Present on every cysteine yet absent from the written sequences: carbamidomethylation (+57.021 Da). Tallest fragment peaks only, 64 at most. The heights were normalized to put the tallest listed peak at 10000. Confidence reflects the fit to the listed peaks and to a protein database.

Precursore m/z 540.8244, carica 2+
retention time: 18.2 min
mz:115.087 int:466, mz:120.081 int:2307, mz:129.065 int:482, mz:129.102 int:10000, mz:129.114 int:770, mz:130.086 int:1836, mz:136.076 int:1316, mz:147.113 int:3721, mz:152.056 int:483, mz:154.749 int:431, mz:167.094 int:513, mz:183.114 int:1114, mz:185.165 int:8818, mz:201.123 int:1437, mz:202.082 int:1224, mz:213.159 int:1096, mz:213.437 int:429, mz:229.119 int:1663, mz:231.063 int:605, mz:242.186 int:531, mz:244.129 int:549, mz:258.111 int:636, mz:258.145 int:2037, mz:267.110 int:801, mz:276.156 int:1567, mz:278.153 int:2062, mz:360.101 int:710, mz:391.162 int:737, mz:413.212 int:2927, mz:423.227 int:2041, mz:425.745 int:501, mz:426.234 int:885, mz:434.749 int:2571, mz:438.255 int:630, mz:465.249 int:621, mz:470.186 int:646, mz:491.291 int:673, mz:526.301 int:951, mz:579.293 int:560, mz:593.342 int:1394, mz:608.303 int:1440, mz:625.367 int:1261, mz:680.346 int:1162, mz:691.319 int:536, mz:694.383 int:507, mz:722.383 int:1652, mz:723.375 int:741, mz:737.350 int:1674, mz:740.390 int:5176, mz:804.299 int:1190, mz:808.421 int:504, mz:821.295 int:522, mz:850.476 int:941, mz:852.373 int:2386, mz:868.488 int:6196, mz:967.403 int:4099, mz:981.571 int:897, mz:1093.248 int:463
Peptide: VIKDVLHEK (99%)
Elemental formula: C49H85N13O14; Calculated monoisotopic mass: 1079.6339 Da; Share of listed intensity explained: 61%; Bond coverage: 8 of 8; Neutral mass: 1079.634 Da; Order not shown by the fragments: none
Assigned peaks: 129.102 -> y1-H2O | 130.086 -> y1-NH3 | 147.113 -> y1 | 185.165 -> a2 | 213.159 -> b2 | 242.186 -> internal IK | 244.129 -> internal KD | 258.145 -> y2-H2O | 267.110 -> internal HE | 276.156 -> y2 | 413.212 -> y3 | 425.745 -> y7-H2O++ | 426.234 -> y7-NH3++ | 434.749 -> y7++ | 465.249 -> internal DVLH | 491.291 -> y8++ | 526.301 -> y4 | 625.367 -> y5 | 722.383 -> y6-H2O | 723.375 -> y6-NH3 | 740.390 -> y6 | 850.476 -> y7-H2O | 868.488 -> y7 | 981.571 -> y8
Further peaks fit a co-eluting peptide: IDDEGQFEK [z=2] - 229.119 -> b2 | 608.303 -> y5 | 737.350 -> y6 | 852.373 -> y7 | 967.403 -> y8

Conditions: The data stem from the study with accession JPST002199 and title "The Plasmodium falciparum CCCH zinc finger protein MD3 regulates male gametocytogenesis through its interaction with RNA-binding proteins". Conditions of this sample: organism: Plasmodium falciparum. The sample was digested using trypsin. Fragmentation used: HCD.